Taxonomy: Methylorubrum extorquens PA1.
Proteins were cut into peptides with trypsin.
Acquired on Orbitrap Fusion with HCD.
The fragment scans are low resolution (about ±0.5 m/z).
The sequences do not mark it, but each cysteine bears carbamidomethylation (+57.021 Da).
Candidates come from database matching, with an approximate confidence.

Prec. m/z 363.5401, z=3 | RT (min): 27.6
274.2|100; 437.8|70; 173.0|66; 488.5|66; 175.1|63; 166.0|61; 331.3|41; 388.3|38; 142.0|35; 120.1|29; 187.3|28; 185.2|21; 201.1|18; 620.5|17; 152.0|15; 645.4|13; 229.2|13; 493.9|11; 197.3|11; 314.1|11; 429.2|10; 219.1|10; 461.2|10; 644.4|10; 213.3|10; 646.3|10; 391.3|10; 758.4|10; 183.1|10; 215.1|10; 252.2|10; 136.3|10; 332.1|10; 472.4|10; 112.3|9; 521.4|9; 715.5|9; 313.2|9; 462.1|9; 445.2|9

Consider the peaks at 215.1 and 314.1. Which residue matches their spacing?
The match is valine (V): gap 99.0, residue mass 99.1.

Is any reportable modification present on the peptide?
No, there is none to report.

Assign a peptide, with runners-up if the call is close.
LTVLDTDRR
Posterior probability: 0.99

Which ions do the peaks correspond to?
y1 175.1
y2 331.3
y2²⁺ 166.0
y4²⁺ 274.2
y6²⁺ 388.3
y7²⁺ 437.8
y8²⁺ 488.5
b2 215.1
b3 314.1
b7 758.4
a2 187.3
y2-H2O or b6-H2O²⁺ 313.2

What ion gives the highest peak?
That peak, m/z 274.2, is y4²⁺: the last 4 residues (TDRR), charge 2+.

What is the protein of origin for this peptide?
Putative fatty acid synthase multidomain protein (RkpA-like wcbR-like) (TK0001_4078, A0A2N9ATX9), residues 1411 to 1419; number of other genes with the same peptide: 1.

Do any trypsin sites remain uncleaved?
Yes, 1: after R8.